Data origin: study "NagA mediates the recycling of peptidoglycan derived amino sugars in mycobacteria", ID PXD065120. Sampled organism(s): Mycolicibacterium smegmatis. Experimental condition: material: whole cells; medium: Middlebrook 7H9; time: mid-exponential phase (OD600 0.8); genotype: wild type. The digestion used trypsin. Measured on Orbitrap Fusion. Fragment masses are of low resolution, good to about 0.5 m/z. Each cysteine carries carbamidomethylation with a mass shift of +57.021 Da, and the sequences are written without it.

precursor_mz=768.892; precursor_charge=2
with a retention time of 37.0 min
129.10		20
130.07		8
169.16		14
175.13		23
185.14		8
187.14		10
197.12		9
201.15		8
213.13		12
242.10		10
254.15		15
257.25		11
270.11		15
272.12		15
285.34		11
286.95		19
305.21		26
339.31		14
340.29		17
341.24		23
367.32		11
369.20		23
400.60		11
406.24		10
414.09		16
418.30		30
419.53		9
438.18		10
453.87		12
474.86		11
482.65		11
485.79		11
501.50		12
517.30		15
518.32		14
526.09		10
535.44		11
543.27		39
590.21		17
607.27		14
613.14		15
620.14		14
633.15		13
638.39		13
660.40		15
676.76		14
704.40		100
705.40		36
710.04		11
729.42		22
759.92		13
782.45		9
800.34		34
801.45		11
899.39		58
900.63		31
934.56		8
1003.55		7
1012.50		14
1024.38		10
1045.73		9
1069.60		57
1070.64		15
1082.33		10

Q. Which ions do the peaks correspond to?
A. 175.13: y1 +R, 543.27: y5, 729.42: y7 +AD, 800.34: y8 +A, 899.39: y9 +V, 1012.50: y10 +I, 1069.60: y11 +G, 535.44: y11++, 272.12: b3 +VGD, 369.20: b4 +P, 638.39: b7 +VGI, 254.15: b3-H2O, 129.10: a2, 341.24: a4, 759.92: p-H2O++, 801.45: y8 M+1, 1070.64: y11 M+1

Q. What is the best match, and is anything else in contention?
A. VGDPVGIVAADGSSHR
Conf.: firm
Other possibilities: none found